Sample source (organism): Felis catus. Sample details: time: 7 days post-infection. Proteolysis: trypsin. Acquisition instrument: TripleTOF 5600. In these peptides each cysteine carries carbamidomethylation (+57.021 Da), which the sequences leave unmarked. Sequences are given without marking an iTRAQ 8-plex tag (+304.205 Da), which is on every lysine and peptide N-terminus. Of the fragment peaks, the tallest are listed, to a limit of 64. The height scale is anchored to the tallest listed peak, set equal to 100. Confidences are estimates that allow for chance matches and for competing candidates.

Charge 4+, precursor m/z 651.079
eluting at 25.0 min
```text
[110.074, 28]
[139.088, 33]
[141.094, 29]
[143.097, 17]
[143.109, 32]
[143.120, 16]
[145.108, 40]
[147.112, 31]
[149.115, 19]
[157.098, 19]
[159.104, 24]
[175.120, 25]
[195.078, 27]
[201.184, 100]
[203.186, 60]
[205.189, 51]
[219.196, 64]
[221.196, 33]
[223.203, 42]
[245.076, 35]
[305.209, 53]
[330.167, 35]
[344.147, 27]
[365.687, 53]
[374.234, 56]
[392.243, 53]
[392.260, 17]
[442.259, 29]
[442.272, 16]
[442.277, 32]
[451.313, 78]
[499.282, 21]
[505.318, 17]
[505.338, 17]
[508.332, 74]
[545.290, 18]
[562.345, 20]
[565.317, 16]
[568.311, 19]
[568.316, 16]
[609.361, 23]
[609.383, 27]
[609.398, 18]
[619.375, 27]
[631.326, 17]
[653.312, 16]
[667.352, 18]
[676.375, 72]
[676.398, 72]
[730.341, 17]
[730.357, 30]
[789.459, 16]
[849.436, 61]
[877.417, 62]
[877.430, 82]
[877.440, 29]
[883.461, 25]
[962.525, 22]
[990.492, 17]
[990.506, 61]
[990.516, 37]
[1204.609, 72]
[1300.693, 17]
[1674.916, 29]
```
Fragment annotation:
451.313,y1 +K
508.332,y2 +G
609.383,y3 +T
883.461,y6 +GGC
442.272,b1 +H
330.167,b3(2+) +GC
730.357,b4 +A
365.687,b4(2+)
877.430,b5 +F
990.516,b6 +L
545.290,b7(2+) +V
1204.609,b8 +D
631.326,a3
849.436,a5
962.525,a6
344.147,internal VDE
110.074,immonium H
Best hit: HGCAFLVDEVQTGGGCTGK (very high, 99%)
Calculated monoisotopic mass: 2600.2937 Da
Cleavages seen: 11 of 18
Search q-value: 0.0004
Source protein: 4-aminobutyrate aminotransferase, mitochondrial (ABAT, A0ABI7WPM3)
Position in protein: 319-337
Taxon: Felis catus
Observed mass: 2600.287 Da